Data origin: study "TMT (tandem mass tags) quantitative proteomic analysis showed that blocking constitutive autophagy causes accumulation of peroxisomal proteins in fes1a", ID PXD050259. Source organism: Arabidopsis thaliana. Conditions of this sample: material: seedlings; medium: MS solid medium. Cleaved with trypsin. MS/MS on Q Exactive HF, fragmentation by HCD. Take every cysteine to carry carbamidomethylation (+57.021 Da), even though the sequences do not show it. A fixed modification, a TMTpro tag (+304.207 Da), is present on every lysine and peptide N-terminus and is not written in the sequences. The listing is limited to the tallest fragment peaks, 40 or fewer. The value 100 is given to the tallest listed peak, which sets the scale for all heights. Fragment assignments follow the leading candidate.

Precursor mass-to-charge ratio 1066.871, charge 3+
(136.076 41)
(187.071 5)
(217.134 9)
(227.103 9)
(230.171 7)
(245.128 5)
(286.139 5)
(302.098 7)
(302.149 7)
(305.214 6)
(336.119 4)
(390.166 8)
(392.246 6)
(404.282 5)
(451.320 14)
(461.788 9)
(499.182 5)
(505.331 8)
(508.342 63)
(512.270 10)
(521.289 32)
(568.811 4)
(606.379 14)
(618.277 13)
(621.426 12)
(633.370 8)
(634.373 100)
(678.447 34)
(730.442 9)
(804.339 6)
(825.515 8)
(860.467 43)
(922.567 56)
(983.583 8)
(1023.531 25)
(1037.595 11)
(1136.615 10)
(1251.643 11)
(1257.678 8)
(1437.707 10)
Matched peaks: Imm-Y = 136.076, internal-GE = 187.071, internal-PF-CO = 217.134, internal-PE = 227.103, internal-PF = 245.128, internal-GEV = 286.139, internal-PFG = 302.149, tag ion = 305.214, internal-GDY = 336.119, internal-PEY = 390.166, b1 = 392.246, y1 = 451.320, y6^2 = 461.788, internal-DYGY = 499.182, y2 = 508.342, b2 = 521.289, a3 = 606.379, y3 = 621.426, b3 = 634.373, y4 = 678.447, y5 = 825.515, b5 = 860.467, y6 = 922.567, b6 = 1023.531, y7 = 1037.595, b7 = 1136.615, y9 = 1257.678
Sequences that fit: {"SEIPEYLNGEVAGDYGYDPFGLGK": "99%"}
Modified residues: only the fixed ones
Intensity explained: 84%
Bonds covered: 14 of 23